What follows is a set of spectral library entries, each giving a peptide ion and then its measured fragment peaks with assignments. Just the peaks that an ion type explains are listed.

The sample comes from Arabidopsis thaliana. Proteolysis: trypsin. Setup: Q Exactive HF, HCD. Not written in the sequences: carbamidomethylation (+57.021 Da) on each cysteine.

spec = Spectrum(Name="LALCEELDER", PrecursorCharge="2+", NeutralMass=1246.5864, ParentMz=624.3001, ions=[(102.055,4,"Imm-E"),(133.043,12,"Imm-C(cam)"),(157.134,64,"a2"),(175.119,15,"y1"),(185.128,81,"b2"),(246.127,9,"internal LC-CO"),(274.122,32,"internal LC"),(290.079,9,"internal CE"),(298.211,15,"b3"),(304.161,79,"y2"),(345.160,8,"internal ALC"),(403.165,4,"internal LCE"),(419.189,15,"y3"),(458.245,2,"b4"),(466.695,9,"y7-H2O++"),(475.697,29,"y7++"),(661.315,39,"y5"),(772.346,7,"y6-H2O"),(790.357,79,"y6"),(950.389,100,"y7"),(1063.471,57,"y8"),(1134.510,20,"y9")])
Confidence: 0.99

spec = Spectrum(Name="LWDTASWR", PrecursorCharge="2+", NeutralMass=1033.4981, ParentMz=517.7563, ions=[(155.081,1,"internal TA-H2O"),(159.092,13,"Imm-W"),(173.092,2,"internal TA"),(175.119,7,"y1"),(217.081,1,"internal DT"),(272.176,36,"a2"),(274.119,2,"internal SW"),(300.170,20,"b2"),(302.113,5,"internal WD"),(344.171,3,"y2-NH3"),(361.199,3,"y2"),(415.198,5,"b3"),(431.203,2,"y3-NH3"),(448.229,7,"y3"),(452.701,3,"y7-NH3++"),(620.315,32,"y5"),(717.328,8,"y6-H2O"),(735.342,100,"y6"),(903.410,2,"y7-H2O"),(921.421,19,"y7")])
Confidence: 0.99

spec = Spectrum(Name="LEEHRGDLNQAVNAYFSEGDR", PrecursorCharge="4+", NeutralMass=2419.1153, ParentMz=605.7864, ions=[(101.071,4,"Imm-Q"),(102.055,4,"Imm-E"),(110.072,2,"Imm-H"),(120.081,63,"Imm-F"),(136.076,95,"Imm-Y"),(158.093,7,"y1-NH3"),(175.119,21,"y1"),(186.087,4,"internal NA"),(189.087,2,"internal SE-CO"),(199.070,2,"internal SE-H2O"),(207.112,8,"internal AY-CO"),(214.118,4,"internal VN"),(215.138,9,"a2"),(217.081,4,"internal SE"),(235.107,4,"internal AY"),(243.109,2,"internal NQ"),(243.134,6,"b2"),(282.124,2,"y5++"),(285.155,5,"internal AVN"),(290.147,2,"y2"),(302.100,6,"internal EGD"),(346.651,2,"y6-H2O++"),(347.167,31,"y3"),(349.148,2,"internal NAY"),(355.509,2,"b9+++"),(355.658,5,"y6++"),(419.195,2,"b7++"),(421.873,5,"b11+++"),(476.211,24,"y4"),(509.235,1,"b4"),(516.590,14,"b14+++"),(532.760,12,"b9++"),(545.232,4,"y5-H2O"),(546.216,2,"y5-NH3"),(563.242,100,"y5"),(587.784,2,"b10-H2O++"),(588.278,2,"b10-NH3++"),(596.789,58,"b10++"),(623.794,7,"b11-NH3++"),(632.307,79,"b11++"),(673.326,2,"b12-NH3++"),(673.830,2,"b12-NH3++ isotope"),(681.842,35,"b12++"),(692.303,7,"y6-H2O"),(693.291,4,"y6-NH3"),(710.311,96,"y6"),(730.347,4,"b13-NH3++"),(730.848,4,"b13-NH3++ isotope"),(738.864,48,"b13++"),(765.870,4,"b14-NH3++"),(774.383,61,"b14++"),(837.384,4,"b7"),(855.910,6,"b15++"),(873.372,22,"y7"),(944.413,6,"y8"),(950.458,2,"b8"),(1058.456,9,"y9"),(1064.506,4,"b9"),(1263.599,2,"b11")])
Confidence: 0.99

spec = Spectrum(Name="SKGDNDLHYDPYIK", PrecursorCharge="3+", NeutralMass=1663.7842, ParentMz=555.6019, ions=[(110.072,17,"Imm-H"),(129.102,100,"y1-H2O"),(130.087,15,"y1-NH3"),(136.076,10,"Imm-Y"),(147.113,19,"y1"),(198.124,5,"b2-H2O"),(199.108,2,"b2-NH3"),(216.134,13,"b2"),(230.077,2,"internal DN"),(233.128,5,"internal PY-CO"),(251.151,6,"internal LH"),(260.197,14,"y2"),(261.123,10,"internal PY"),(374.210,2,"internal PYI"),(376.151,2,"internal YDP"),(402.126,2,"internal GDND"),(416.156,6,"internal HYD"),(434.203,5,"b8++"),(468.236,7,"y7++"),(520.313,50,"y4"),(524.776,8,"y8++"),(529.240,4,"internal DLHY"),(573.249,12,"b10++"),(600.231,1,"b6-NH3"),(617.253,10,"b6"),(621.776,2,"b11++"),(635.342,3,"y5"),(639.317,1,"y10++"),(703.310,2,"b12++"),(725.339,15,"y12++"),(730.336,5,"b7"),(798.398,11,"y6"),(935.457,7,"y7"),(1145.479,5,"b10")])
Confidence: 0.99